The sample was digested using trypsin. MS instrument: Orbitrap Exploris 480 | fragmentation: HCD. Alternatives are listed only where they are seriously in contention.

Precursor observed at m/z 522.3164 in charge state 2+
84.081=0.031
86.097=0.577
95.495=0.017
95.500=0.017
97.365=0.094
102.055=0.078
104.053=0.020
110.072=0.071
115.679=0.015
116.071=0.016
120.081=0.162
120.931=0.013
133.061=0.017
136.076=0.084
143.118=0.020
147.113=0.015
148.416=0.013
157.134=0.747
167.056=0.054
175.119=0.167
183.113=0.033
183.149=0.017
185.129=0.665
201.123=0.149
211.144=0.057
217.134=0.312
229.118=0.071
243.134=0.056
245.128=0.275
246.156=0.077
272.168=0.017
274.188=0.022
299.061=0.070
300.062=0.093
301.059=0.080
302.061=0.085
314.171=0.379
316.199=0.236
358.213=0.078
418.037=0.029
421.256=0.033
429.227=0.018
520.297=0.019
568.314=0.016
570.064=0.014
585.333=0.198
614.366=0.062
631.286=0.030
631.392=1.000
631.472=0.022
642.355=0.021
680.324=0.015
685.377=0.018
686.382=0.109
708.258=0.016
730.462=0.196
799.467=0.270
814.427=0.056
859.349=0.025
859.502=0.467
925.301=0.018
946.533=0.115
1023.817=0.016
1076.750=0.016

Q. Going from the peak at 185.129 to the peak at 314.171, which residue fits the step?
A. The gap comes to 129.042. The residue that fits is glutamate (E), residue mass 129.043.

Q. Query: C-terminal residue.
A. It is arginine (R).

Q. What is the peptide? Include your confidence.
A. {"ALEVPLFVR": 0.99}

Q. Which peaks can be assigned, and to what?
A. 631.392 [y5], 157.134 [a2], 185.129 [b2], 86.097 [Imm-L/I], 859.502 [y7], 314.171 [b3], 316.199 [y5²⁺], 730.462 [y6], 175.119 [y1], 120.081 [Imm-F], 201.123 [EV-CO internal], 102.055 [Imm-E], 358.213 [PLF internal], 229.118 [EV internal], 614.366 [y5-NH3], 211.144 [PL internal], 243.134 [LE internal], 421.256 [y3], 274.188 [y2], 183.149 [PL-CO internal]

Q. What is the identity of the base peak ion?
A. The ion y5 gives the peak at m/z 631.392; it corresponds to the last 5 residues (PLFVR), charge 1+.

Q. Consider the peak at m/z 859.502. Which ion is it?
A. You are looking at y7 at m/z 859.502, which corresponds to the last 7 residues (EVPLFVR), charge 1+.

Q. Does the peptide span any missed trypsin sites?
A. None present.

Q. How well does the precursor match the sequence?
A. Expected m/z 522.3160; deviation +0.7 ppm.